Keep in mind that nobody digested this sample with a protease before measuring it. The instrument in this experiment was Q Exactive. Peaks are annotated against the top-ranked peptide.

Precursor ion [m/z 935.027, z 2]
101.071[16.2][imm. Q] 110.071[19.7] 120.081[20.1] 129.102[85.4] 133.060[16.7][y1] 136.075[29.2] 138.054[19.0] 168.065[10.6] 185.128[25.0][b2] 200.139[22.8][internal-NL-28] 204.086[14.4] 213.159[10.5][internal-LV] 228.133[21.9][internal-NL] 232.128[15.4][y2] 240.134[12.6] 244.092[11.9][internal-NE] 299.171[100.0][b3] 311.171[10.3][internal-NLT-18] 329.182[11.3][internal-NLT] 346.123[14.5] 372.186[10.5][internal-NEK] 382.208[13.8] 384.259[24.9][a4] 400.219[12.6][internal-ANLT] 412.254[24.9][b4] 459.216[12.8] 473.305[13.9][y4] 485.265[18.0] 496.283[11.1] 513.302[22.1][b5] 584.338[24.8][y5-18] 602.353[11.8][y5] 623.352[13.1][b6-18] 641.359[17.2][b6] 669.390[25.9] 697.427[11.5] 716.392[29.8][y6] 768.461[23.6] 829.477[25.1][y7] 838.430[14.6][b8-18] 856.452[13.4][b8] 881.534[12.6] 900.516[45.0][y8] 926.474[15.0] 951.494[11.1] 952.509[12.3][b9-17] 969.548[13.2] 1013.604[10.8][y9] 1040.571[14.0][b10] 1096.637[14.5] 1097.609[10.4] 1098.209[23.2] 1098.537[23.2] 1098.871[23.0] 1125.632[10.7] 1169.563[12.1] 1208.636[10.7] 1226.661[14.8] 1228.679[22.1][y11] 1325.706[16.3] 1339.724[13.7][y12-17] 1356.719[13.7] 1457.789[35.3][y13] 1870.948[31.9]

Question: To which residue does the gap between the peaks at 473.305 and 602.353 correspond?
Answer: Delta = 129.048; match: glutamate (E) (residue mass 129.043).

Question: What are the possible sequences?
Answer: LANLTQSQIALNEKLVN
Confidence: 99%

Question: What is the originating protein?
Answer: Eukaryotic translation initiation factor 3 subunit F (Eif3f, Q9DCH4), residues 344 to 360.

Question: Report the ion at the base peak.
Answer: The peak at m/z 299.171 belongs to b3, i.e. the first 3 residues (LAN), charge 1+.

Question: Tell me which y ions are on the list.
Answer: y1, y2, y4, y5, y6, y7, y8, y9, y11 and y13.